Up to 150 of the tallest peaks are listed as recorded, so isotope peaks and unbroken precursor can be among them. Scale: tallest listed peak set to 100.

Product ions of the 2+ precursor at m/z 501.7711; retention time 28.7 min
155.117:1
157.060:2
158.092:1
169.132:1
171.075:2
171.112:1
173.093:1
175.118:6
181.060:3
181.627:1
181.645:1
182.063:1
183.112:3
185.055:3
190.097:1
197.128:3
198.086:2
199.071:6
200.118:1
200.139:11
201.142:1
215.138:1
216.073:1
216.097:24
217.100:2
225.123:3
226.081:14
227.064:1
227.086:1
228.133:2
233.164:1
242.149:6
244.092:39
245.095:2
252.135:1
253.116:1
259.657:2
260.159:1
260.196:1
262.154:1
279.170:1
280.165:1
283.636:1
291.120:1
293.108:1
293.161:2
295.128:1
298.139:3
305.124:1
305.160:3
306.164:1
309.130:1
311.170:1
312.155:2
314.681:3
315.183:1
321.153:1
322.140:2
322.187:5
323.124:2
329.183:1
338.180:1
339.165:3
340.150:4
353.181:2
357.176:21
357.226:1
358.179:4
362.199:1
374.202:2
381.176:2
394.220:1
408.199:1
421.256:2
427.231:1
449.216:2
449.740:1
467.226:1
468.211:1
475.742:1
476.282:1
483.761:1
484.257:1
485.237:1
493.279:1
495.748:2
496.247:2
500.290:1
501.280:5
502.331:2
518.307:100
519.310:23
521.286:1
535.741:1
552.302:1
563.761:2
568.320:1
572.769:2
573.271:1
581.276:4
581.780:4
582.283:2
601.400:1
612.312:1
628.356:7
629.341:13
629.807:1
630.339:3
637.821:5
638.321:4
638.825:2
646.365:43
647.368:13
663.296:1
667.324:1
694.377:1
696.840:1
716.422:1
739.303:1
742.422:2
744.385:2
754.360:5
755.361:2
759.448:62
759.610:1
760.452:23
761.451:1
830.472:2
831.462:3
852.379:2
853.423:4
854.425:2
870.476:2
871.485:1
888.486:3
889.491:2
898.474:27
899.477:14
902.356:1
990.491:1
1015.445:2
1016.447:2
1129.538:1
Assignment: NELQPVFR (0.99)
PTMs: none
Elemental formula: C45H71N13O13
Calculated monoisotopic mass: 1001.5294 Da
Precursor error: -1.8 ppm
Bonds covered: 7 of 7
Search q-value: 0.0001
Source protein: Vacuolar transporter chaperone complex subunit 2 (VTC2, P43585)
Location: 394-401
Precursor neutral mass: 1001.528 Da
Ions assigned: 175.118 y1 | 322.187 y2 | 421.256 y3 | 518.307 y4 | 259.657 y4++ | 646.365 y5 | 759.448 y6 | 888.486 y7 | 244.092 b2 | 357.176 b3 | 485.237 b4 | 158.092 y1-NH3 | 305.160 y2-NH3 | 629.341 y5-NH3 | 742.422 y6-NH3 | 870.476 y7-H2O | 226.081 b2-H2O | 227.064 b2-NH3 | 339.165 b3-H2O | 340.150 b3-NH3 | 467.226 b4-H2O | 468.211 b4-NH3 | 216.097 a2 | 329.183 a3 | 169.132 int. PV-CO | 197.128 int. PV | 242.149 int. LQ | 217.100 a2 isotope | 227.086 b2-H2O isotope | 245.095 b2 isotope | 260.159 y4++ isotope | 306.164 y2-NH3 isotope | 358.179 b3 isotope | 519.310 y4 isotope | 630.339 y5-NH3 isotope | 647.368 y5 isotope | 760.452 y6 isotope | 761.451 y6 2nd isotope | 871.485 y7-H2O isotope | 889.491 y7 isotope

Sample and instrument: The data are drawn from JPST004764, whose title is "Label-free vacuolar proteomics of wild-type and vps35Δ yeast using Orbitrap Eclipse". Source species: Saccharomyces cerevisiae. Vacuole isolation from stationary-phase cells; digestion with the Preomics iST kit; label-free DDA on an Orbitrap Eclipse with FAIMS (-45/-65 V); Proteome Discoverer search against UniProt yeast, 1% FDR. Conditions of this sample: strain: BY4741; material: isolated vacuoles; genotype: vps35 deletion; time: stationary phase. Protein digestion was performed with trypsin. Setup: Orbitrap Eclipse, HCD.